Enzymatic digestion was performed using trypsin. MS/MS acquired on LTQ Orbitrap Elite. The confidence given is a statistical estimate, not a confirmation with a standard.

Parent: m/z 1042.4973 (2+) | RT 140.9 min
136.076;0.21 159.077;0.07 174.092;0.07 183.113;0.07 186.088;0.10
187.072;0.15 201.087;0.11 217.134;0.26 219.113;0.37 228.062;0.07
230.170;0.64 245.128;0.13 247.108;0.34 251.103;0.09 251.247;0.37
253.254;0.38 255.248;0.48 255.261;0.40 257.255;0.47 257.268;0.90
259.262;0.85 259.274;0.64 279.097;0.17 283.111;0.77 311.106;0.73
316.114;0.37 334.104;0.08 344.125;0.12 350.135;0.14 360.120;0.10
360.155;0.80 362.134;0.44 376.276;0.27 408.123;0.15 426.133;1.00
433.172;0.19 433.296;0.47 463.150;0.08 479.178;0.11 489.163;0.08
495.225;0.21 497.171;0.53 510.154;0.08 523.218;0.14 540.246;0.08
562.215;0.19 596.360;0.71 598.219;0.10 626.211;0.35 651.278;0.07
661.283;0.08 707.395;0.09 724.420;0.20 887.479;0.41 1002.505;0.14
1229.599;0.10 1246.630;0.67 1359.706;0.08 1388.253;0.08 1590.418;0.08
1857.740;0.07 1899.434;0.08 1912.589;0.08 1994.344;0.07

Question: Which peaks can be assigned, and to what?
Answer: 376.276 [y1], 433.296 [y2], 596.360 [y3], 724.420 [y4], 887.479 [y5], 1002.505 [y6], 1246.630 [y8], 1359.706 [y9], 311.106 [b2], 426.133 [b3], 497.171 [b4], 626.211 [b5], 707.395 [y4-NH3], 1229.599 [y8-NH3], 247.108 [b2-CH4SO], 362.134 [b3-CH4SO], 408.123 [b3-H2O], 433.172 [b4-CH4SO], 562.215 [b5-CH4SO], 661.283 [b6-CH4SO], 283.111 [a2], 598.219 [a5], 316.114 [internal DAE], 350.135 [internal YDA], 360.155 [internal PFD], 479.178 [internal YDAE], 523.218 [internal PFDY], 651.278 [internal PFDYQ], 136.076 [imm(Y)], 230.170 [tag ion]

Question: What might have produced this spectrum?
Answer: M(+15.99)YDAEVIPFDYQYGK(+229.16)
Estimated confidence: 99%
Close rivals: none in contention

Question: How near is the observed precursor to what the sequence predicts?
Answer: The calculated m/z comes out at 1042.4978, for an error of -0.5 ppm.

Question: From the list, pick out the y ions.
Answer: y1, y2, y3, y4, y5, y6, y8 and y9.